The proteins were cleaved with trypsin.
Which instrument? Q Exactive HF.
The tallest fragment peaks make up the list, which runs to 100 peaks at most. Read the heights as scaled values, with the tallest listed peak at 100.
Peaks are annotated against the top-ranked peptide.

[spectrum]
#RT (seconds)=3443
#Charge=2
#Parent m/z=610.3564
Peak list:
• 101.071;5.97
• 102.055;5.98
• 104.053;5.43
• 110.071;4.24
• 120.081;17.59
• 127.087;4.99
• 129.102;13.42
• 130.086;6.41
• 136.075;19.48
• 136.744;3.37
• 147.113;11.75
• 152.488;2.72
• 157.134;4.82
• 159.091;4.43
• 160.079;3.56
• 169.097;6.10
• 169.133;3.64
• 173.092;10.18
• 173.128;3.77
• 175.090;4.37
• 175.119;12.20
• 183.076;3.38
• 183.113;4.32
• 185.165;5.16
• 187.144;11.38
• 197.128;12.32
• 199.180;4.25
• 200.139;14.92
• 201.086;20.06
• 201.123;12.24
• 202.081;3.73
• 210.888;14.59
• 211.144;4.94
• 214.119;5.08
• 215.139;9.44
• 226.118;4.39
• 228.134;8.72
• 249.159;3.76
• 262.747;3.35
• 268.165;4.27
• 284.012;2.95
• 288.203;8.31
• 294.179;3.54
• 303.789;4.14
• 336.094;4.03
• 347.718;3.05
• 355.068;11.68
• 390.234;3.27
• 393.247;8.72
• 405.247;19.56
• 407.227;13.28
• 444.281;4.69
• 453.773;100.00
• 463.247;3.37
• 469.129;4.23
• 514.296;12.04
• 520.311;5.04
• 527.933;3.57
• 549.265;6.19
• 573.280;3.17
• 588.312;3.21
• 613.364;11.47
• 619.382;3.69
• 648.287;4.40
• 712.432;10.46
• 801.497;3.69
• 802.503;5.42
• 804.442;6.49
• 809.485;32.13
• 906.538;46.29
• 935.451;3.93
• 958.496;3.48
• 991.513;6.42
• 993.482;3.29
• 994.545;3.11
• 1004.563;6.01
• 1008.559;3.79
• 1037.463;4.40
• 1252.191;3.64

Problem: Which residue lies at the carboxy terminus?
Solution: R = arginine.

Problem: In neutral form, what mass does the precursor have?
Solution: Using (m/z − 1.00728) × 2, the mass is 1218.698 Da.

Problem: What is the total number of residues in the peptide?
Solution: The peptide has 11 residues.

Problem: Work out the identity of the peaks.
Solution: 102.055 [a(1)]; 169.133 [int PV-CO]; 173.092 [a(2)]; 175.119 [y(1)]; 183.076 [b(2)-H2O]; 197.128 [int PV]; 201.086 [b(2)]; 211.144 [int IP]; 288.203 [y(2)]; 294.179 [int PPV]; 347.718 [y(6)-H2O^2]; 393.247 [int PPVV]; 405.247 [y(7)^2]; 453.773 [y(8)^2]; 514.296 [y(4)]; 613.364 [y(5)]; 712.432 [y(6)]; 809.485 [y(7)]; 906.538 [y(8)]

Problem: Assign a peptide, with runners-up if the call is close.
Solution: EAIPPVVPELR
Estimated confidence: confident, 99%

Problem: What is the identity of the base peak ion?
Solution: The peak at m/z 453.773 is the ion y(8)^2, which here means the last 8 residues (PPVVPELR), charge 2+.

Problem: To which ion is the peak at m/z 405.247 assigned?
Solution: Peak m/z 405.247 -> y(7)^2: the last 7 residues (PVVPELR), charge 2+.

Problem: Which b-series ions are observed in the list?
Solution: b2.

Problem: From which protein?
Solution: non-specific serine/threonine protein kinase (LOC116305730, A0A6P8IWV1, Actinia tenebrosa), residues 347 to 357.